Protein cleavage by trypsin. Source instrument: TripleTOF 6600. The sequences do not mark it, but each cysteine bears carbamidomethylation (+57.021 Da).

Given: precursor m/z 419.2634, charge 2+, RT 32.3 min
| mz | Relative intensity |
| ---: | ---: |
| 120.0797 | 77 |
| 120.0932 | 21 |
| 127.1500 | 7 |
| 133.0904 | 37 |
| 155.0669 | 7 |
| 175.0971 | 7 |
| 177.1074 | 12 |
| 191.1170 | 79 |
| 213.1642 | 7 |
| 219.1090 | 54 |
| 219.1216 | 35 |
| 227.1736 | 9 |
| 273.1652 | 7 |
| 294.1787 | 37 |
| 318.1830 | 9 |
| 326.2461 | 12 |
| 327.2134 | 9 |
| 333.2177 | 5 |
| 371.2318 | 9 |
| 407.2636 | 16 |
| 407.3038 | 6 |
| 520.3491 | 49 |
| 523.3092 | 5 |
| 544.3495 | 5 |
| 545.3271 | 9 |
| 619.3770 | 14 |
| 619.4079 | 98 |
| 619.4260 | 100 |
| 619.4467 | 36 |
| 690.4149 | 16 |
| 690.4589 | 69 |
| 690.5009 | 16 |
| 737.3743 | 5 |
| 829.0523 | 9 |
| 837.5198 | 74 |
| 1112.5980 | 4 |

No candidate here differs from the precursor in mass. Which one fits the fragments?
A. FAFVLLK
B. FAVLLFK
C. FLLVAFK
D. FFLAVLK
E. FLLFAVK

Result: B, FAVLLFK. Ion matches (b and y): 3 for A, 8 for B, 3 for C, 1 for D and 1 for E.

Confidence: 0.99
Identified fragments: 120.0797: immonium F; 191.1170: a_2; 219.1090: b_2; 227.1736: internal LL; 294.1787: y_2; 318.1830: b_3; 326.2461: internal VLL; 407.2636: y_3; 520.3491: y_4; 544.3495: b_5; 619.4260: y_5; 690.4589: y_6; 837.5198: p